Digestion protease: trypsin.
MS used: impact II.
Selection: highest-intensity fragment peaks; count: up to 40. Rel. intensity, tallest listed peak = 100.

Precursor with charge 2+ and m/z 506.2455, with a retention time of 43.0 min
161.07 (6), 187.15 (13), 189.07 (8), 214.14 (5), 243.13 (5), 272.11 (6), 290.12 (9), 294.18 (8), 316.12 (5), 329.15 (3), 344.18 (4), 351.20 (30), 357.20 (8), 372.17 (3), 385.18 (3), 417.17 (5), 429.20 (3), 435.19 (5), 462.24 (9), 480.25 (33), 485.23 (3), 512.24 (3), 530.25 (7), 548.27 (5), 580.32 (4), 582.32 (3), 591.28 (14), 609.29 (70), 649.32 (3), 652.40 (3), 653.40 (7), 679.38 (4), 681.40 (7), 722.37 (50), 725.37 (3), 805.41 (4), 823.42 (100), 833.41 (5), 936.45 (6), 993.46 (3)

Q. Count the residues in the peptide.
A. 9 residues.

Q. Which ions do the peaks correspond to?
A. 161.07 a2, 189.07 b2, 243.13 int LE, 272.11 b3-H2O, 290.12 b3, 294.18 y2, 344.18 int TLE, 351.20 y3, 429.20 int LEEG, 462.24 y4-H2O, 480.25 y4, 591.28 y5-H2O, 609.29 y5, 722.37 y6, 805.41 y7-H2O, 823.42 y7, 936.45 y8-H2O

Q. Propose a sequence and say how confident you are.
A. GMTLEEGFK, 99%